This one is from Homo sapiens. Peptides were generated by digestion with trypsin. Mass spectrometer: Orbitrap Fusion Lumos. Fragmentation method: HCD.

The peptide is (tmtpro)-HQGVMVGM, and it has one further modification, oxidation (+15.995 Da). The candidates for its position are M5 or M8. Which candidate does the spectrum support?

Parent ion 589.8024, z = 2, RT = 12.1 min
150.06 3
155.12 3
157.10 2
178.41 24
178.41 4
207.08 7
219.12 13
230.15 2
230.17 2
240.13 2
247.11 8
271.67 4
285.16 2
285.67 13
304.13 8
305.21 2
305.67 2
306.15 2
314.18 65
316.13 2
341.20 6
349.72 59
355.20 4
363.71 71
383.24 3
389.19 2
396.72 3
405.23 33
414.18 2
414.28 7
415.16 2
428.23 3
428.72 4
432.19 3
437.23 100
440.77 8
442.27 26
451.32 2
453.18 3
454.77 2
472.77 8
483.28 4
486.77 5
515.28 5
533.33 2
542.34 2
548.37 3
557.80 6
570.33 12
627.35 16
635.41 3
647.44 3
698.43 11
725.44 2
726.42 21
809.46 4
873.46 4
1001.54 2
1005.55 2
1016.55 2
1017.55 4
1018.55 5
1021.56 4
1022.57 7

M5 is the modified position, so the peptide reads (tmtpro)-HQGVM(ox)VGM. The assignment to M5 agrees with y(2)+ at 207.08, b(5)++ at 437.23 and b(7)++ at 515.28, while the assignment to M8 does not.

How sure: 0.99
Peaks accounted for: 150.06 is y(1)+ | 157.10 is internal-GV | 207.08 is y(2)+ | 219.12 is internal-VM(ox)-CO | 247.11 is internal-VM(ox) | 285.16 is internal-QGV | 304.13 is internal-GVM(ox) | 305.21 is intact tag | 306.15 is y(3)+ | 355.20 is b(4)-NH3++ | 363.71 is b(4)++ | 389.19 is y(4)-CH4SO+ | 414.28 is a(1)+ | 428.23 is b(5)-H2O++ | 428.72 is b(5)-NH3++ | 432.19 is internal-QGVM(ox) | 437.23 is b(5)++ | 442.27 is b(1)+ | 453.18 is y(4)+ | 486.77 is b(6)++ | 515.28 is b(7)++ | 542.34 is a(2)+ | 557.80 is prec-CH4SO++ | 570.33 is b(2)+ | 627.35 is b(3)+ | 698.43 is a(4)+ | 726.42 is b(4)+ | 809.46 is b(5)-CH4SO+ | 873.46 is b(5)+